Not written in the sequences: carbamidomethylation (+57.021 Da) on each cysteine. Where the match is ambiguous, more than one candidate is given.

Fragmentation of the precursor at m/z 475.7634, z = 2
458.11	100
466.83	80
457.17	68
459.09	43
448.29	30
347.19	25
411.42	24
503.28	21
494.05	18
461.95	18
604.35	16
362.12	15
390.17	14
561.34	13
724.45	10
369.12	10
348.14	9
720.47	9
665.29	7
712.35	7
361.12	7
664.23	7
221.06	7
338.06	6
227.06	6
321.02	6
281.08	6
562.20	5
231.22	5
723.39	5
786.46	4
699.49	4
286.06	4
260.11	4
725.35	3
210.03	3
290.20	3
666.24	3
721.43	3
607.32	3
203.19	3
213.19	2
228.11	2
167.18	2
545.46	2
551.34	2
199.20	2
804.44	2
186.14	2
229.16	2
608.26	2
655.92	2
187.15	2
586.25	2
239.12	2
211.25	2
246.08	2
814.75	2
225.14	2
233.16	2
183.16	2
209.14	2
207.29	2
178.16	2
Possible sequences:
- [Formyl]-TPYLTSLK (0.85)
Elemental formula: C44H71N9O14
Error: +0.2 ppm
Matched intensity: 41%
Cleavages seen: 6 of 7
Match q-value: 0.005
Protein: SWI/SNF chromatin-remodeling complex subunit SWI1 (SWI1, P09547)
Protein positions: 882-889
Species: Saccharomyces cerevisiae
Observed mass: 949.512 Da
Order not fixed by the main ion series: L7-K8
Fragment matches: 199.20 [a2]; 209.14 [b2-H2O]; 227.06 [b2]; 260.11 [y2]; 347.19 [y3]; 362.12 [a3]; 390.17 [b3]; 411.42 [y7²⁺]; 448.29 [y4]; 466.83 [precursor-H2O²⁺]; 503.28 [b4]; 561.34 [y5]; 562.20 [y5 iso1]; 604.35 [b5]; 724.45 [y6]; 725.35 [y6 iso1]; 786.46 [b7-H2O]

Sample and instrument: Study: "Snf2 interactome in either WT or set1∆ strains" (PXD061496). The sample originates from Saccharomyces cerevisiae. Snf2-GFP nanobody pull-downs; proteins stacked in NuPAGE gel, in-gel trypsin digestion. Experimental condition: material: Snf2-GFP affinity purification; extract: GFP nanobody pull-down, in-gel trypsin digest. Peptides were produced with trypsin as the protease. Acquisition was done on Orbitrap Fusion. The fragment scans are low resolution (about ±0.5 m/z).